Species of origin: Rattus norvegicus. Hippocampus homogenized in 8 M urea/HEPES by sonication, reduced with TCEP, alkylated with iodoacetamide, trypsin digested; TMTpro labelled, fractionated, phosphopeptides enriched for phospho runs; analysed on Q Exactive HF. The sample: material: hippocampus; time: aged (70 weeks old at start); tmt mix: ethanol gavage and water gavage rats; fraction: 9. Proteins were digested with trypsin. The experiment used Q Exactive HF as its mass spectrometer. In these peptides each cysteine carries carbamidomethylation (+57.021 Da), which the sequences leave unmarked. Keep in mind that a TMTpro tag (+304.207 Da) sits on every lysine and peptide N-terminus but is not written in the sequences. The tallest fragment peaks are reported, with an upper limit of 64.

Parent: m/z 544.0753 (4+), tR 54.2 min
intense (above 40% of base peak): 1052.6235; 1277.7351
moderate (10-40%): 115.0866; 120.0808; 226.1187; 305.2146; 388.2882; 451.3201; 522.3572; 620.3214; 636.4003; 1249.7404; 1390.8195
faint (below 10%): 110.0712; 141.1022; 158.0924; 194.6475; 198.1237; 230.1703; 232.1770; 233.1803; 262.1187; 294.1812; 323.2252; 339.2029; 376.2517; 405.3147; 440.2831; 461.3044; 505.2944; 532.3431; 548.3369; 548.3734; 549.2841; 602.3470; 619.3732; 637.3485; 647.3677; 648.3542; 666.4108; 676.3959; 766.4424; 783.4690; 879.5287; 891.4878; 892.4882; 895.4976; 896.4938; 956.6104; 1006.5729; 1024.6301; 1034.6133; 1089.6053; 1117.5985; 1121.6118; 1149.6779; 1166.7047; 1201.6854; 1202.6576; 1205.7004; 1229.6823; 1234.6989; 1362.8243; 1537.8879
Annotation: 451.32 -> y1; 522.36 -> y2; 636.40 -> y3; 783.47 -> y4; 376.25 -> b1; 505.29 -> b2; 620.32 -> b3; 1052.62 -> b4; 1149.68 -> b5; 1277.74 -> b6; 1390.82 -> b7; 1537.89 -> b8; 619.37 -> y3-NH3; 766.44 -> y4-NH3; 879.53 -> y5-NH3; 1034.61 -> b4-H2O; 1024.63 -> a4; 1249.74 -> a6; 1362.82 -> a7; 198.12 -> int PQ-CO; 226.12 -> int PQ; 262.12 -> int FN; 339.20 -> int PQL; 548.34 -> int DK; 120.08 -> F immonium; 305.21 -> intact tag
Best candidate: AEDKPQLFNAK
Confidence in the match: 0.99
PTMs: only the fixed ones
Chemical formula: C80[13C]21H164N18[15N]6O27
Monoisotopic mass: 2172.2724 Da
Precursor error: -0.2 ppm
Matched intensity: 76%
Bond coverage: 10 of 10
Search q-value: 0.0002
Species: Rattus norvegicus
Measured neutral mass: 2172.272 Da